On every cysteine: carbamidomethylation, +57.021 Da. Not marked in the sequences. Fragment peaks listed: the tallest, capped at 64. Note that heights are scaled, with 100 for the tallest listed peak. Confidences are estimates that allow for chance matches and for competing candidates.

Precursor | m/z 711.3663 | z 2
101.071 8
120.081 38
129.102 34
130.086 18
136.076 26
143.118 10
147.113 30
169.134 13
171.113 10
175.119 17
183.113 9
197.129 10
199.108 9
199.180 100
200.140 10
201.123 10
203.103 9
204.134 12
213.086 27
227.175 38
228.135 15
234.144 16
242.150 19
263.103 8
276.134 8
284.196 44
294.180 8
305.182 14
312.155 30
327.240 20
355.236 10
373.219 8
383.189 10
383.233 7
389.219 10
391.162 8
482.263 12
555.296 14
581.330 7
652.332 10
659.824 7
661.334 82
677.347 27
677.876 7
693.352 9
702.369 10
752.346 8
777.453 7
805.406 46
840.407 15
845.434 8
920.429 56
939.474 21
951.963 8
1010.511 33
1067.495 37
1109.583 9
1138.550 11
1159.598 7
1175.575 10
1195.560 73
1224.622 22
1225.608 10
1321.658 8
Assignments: y1 +K 147.113, y2 +G 204.134, y3 +T 305.182, y7 677.347, y9 +GA 805.406, y10 +D 920.429, y11 +F 1067.495, y12 +A 1138.550, y13 +G 1195.560, b2 +LL 227.175, b3 +G 284.196, b4 +A 355.236, y1-H2O 129.102, y1-NH3 130.086, a2 199.180, a4 327.240, prec-H2O 2+ 702.369, internal LG-CO 143.118, internal LG 171.113, internal LGA 242.150, internal FD 263.103, internal GAF 276.134, internal LGAF 389.219, internal GAFD 391.162, imm F 120.081
Putative IDs:
  LLGAFDGAGSDLTGK, probability 0.99
Modified residues: none
Precursor mass error: -1.2 ppm
Matched intensity: 55%
Bond coverage: 9 of 14
Observed mass: 1420.718 Da

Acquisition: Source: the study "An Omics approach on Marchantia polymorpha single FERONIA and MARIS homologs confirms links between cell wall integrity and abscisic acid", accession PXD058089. Species sampled: Marchantia polymorpha. Conditions of this sample: run type: fraction series; material: thallus with rhizoids; pooled conditions: Tak-1, Tak-2, Mpfer-1, Mpmri-1; extract: strong cation exchange fractionation; fraction: SCX fraction 5. The peptides result from digestion with trypsin. Precursors were fragmented using HCD; instrument: Q Exactive Plus.